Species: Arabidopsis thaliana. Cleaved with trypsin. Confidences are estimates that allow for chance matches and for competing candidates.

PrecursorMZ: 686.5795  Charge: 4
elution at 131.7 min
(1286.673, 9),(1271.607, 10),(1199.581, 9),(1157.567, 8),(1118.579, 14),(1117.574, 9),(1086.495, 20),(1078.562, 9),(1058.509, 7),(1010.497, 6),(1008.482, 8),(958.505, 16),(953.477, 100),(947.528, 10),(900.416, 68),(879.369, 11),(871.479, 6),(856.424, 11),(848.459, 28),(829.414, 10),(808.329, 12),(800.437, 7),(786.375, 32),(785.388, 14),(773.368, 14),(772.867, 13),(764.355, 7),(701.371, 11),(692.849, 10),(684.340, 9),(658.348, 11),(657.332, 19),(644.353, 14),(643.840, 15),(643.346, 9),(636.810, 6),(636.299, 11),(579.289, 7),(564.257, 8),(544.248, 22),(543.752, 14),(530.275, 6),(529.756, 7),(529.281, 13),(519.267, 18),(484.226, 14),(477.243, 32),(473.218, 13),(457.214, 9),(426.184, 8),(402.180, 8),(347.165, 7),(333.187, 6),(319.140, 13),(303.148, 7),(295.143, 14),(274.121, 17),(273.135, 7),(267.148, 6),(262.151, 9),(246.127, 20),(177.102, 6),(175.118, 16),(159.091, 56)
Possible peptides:
  [+57.0215]-RGADSLENWLC[+57.0215]INGFPATSIHGDR (confidence 45%)
  RGAD[+57.0215]SLENWLC[+57.0215]INGFPATSIHGDR (confidence 15%)
The fragments leave the site open.
Observed mass: 2742.289 Da
Ion assignments (best match): y9 = 953.48 | b8 = 900.42 | immonium W = 159.09 | b7 = 786.38 | y9 2+ = 477.24 | b5 = 544.25 | internal-LC[+57.0215]-CO = 246.13 | b9 = 1086.50 | b6 = 657.33 | internal-LC[+57.0215] = 274.12 | y1 = 175.12 | y14 2+ 13C = 773.37 | b9 2+ = 543.75 | y7 = 785.39 | y4 = 484.23 | y14 2+ = 772.87 | internal-NGF = 319.14 | y8 = 856.42 | y12 2+ = 636.30 | y12 = 1271.61 | y13 2+ = 692.85 | y15 2+ = 829.41 | y6 = 684.34 | b4 = 457.21 | b10 = 1199.58 | y11 = 1157.57 | y3 = 347.17 | y11 2+ = 579.29 | y14-NH3 2+ = 764.36